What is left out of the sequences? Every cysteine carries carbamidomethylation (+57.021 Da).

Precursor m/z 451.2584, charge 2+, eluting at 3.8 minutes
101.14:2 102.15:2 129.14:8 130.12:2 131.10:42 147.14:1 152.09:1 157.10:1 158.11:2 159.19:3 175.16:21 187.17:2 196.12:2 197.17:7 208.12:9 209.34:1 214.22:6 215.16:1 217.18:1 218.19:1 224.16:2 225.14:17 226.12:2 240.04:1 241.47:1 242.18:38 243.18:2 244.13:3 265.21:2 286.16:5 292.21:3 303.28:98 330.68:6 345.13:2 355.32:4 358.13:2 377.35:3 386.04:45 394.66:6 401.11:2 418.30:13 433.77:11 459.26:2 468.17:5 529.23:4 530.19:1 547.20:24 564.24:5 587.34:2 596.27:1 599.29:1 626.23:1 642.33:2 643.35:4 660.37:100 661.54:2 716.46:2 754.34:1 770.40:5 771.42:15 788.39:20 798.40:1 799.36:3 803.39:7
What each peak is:
mz,ion
175.16,y1
303.28,y2
418.30,y3
547.20,y4
660.37,y5
330.68,y5²⁺
788.39,y6
242.18,b2
355.32,b3
286.16,y2-NH3
529.23,y4-H2O
642.33,y5-H2O
643.35,y5-NH3
770.40,y6-H2O
771.42,y6-NH3
225.14,b2-NH3
214.22,a2
530.19,y4-H2O iso1
661.54,y5 iso1
Peptide matches:
1) LQLEDKR (prob. 0.99)
PTMs: none
Chemical formula: C38H68N12O13
Calculated monoisotopic mass: 900.5029 Da
Matched intensity: 65%

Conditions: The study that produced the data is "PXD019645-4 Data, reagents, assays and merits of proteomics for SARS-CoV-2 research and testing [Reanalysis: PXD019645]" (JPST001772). Protein digestion was performed with trypsin. MS instrument: Orbitrap Fusion Lumos. Fragment masses are of low resolution, good to about 0.5 m/z.